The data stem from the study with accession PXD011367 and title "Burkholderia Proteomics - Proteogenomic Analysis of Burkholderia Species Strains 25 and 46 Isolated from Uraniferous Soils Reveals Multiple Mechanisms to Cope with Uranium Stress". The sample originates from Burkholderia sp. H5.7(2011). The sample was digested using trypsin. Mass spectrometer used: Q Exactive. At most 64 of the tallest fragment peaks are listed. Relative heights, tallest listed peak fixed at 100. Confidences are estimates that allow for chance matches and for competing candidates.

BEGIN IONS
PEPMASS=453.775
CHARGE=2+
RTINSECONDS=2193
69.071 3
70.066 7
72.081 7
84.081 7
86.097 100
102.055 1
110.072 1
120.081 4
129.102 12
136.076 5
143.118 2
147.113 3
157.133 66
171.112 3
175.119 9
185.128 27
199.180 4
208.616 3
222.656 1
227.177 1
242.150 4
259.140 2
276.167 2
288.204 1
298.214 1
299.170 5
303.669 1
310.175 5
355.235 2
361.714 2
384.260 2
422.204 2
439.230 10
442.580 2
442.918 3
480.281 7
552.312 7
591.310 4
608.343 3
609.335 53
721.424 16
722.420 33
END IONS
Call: ALIGIYTR
Estimated confidence: 99%
PTMs: none
Calculated mass: 905.5335 Da
Share of listed intensity explained: 77%
Observed mass: 905.535 Da
Residues the ladder does not order: A1-L2
Fragment ions: [(86.10, "L/I immonium"), (136.08, "Y immonium"), (143.12, "internal-IG-CO"), (157.13, "a2"), (171.11, "internal-IG"), (175.12, "y1"), (185.13, "b2"), (199.18, "internal-LI-CO"), (227.18, "internal-LI"), (259.14, "y2-NH3"), (276.17, "y2"), (298.21, "b3"), (355.24, "b4"), (361.71, "y6++"), (422.20, "y3-NH3"), (439.23, "y3"), (552.31, "y4"), (609.34, "y5"), (722.42, "y6")]